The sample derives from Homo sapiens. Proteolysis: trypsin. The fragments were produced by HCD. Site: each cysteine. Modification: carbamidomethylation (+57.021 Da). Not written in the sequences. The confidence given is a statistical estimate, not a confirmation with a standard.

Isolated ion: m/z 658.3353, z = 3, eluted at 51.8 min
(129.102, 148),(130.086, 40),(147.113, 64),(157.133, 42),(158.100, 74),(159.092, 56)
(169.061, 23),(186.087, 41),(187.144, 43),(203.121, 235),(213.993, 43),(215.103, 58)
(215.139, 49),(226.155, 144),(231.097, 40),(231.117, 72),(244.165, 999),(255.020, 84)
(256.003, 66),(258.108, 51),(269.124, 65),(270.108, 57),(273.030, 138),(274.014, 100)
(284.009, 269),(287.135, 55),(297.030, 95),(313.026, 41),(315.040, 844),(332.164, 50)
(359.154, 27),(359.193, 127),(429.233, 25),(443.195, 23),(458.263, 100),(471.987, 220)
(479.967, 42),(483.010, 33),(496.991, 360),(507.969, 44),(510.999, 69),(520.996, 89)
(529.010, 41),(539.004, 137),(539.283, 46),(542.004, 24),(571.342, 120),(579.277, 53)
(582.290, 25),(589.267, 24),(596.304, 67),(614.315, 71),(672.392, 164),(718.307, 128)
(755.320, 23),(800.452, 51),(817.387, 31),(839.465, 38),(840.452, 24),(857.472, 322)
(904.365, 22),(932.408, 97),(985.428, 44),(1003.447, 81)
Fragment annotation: 147.113: y1 | 244.165: y2 | 359.193: y3 | 458.263: y4 | 571.342: y5 | 672.392: y6 | 800.452: y7 | 857.472: y8 | 231.117: b2 | 332.164: b3 | 589.267: b5 | 718.307: b6 | 817.387: b7 | 932.408: b8 | 1003.447: b9 | 129.102: y1-H2O | 130.086: y1-NH3 | 226.155: y2-H2O | 839.465: y8-H2O | 840.452: y8-NH3 | 443.195: b4-H2O | 985.428: b9-H2O | 203.121: a2 | 186.087: internal GQ | 187.144: internal TL-CO | 215.103: internal VD | 215.139: internal TL | 231.097: internal TE | 258.108: internal EQ | 269.124: internal GQT-H2O | 287.135: internal GQT | 359.154: internal TEQ | 429.233: internal TLVD
Suggested sequence: MVTEQEVDAIGQTLVDPK (near certain, 99%)
PTMs: none
Matched intensity: 52%
Cleavages seen: 15 of 17
Protein match: Deoxyhypusine hydroxylase (DOHH, Q9BU89)
Protein positions: 1-18
Organism: Homo sapiens
Order not shown by the fragments: M1-V2, E4-Q5